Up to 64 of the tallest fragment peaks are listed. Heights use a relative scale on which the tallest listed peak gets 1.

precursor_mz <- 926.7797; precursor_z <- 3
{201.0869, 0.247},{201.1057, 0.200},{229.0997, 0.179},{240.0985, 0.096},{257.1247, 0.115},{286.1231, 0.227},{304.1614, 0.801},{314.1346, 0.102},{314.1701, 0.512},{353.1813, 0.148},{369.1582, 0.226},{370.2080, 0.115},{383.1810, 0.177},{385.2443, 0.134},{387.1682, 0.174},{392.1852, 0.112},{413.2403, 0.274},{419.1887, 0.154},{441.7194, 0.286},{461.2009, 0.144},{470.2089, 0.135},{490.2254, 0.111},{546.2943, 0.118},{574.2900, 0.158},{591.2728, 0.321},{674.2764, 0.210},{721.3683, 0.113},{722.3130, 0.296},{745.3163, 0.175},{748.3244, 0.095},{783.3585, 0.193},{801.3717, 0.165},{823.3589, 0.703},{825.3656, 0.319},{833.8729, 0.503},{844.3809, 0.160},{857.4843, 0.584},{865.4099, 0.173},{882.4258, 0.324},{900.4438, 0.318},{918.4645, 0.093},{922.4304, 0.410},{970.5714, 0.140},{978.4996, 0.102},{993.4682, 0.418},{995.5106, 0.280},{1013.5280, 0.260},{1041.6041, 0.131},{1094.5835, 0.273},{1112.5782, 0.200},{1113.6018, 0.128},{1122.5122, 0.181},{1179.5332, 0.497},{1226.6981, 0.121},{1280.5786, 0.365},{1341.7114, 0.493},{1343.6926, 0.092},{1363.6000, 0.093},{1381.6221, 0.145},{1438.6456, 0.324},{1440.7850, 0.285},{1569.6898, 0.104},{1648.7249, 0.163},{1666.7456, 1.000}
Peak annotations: y2 304.1614; y3 419.1887; y4 490.2254; y5 591.2728; y6 722.3130; y7 823.3589; y8 922.4304; y9 993.4682; y10 1122.5122; y11 1179.5332; y12 1280.5786; y13 1381.6221; y14 1438.6456; y15 1569.6898; y16 1666.7456; y16^2 833.8729; b2 257.1247; b3 370.2080; b8 801.3717; b9 900.4438; b10 1013.5280; y16-H2O 1648.7249; y16-NH3^2 825.3656; b2-NH3 240.0985; b3-NH3 353.1813; b8-H2O 783.3585; b9-H2O 882.4258; b10-H2O 995.5106; b11-H2O 1094.5835; int. EA 201.0869; int. PM-CO 201.1057; int. PM 229.0997; int. PMG 286.1231; int. PMGT 387.1682
Proposed sequence: QQIEGGTSVLVPMGTTGEAVTMTADER, probability 0.99
Mods: none
Calculated monoisotopic mass: 2777.3212 Da
Precursor mass error: -1.4 ppm
Explained intensity: 64%
Bonds covered: 20 of 26
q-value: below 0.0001
From protein: 4-hydroxy-tetrahydrodipicolinate synthase (dapA, Q1CZV8)
Residues: 31-57
Organism: Myxococcus xanthus
Precursor neutral mass: 2777.317 Da
Residues whose order the peaks leave open: E4-S8, E26-R27

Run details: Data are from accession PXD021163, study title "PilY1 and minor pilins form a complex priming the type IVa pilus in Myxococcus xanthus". Biological source: Myxococcus xanthus DK 1622. Experimental condition: strain: DK1622 derivative. Digestion of the proteins employed trypsin. Instrument = Q Exactive.